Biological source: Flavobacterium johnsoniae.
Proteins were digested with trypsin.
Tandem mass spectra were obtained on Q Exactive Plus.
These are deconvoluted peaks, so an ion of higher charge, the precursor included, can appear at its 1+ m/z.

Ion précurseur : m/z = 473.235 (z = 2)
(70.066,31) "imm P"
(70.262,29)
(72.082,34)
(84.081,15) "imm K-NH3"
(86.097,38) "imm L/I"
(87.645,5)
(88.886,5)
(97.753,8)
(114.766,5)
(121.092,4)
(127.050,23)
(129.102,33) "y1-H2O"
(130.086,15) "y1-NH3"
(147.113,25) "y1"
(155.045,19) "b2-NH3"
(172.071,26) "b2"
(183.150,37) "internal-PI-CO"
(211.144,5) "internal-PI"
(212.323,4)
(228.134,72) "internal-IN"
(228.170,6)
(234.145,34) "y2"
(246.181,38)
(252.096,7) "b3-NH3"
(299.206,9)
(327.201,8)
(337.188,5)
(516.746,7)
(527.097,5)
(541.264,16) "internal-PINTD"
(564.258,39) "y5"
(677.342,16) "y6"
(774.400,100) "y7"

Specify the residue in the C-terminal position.
Lysine, symbol K.

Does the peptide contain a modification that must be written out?
Negative.

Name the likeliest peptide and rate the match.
{"GNPINTDSK": "near certain, 99%"}

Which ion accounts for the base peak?
m/z 774.400, ion y7, the last 7 residues (PINTDSK), charge 1+.

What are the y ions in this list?
y1, y2, y5, y6 and y7.

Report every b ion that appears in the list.
b2.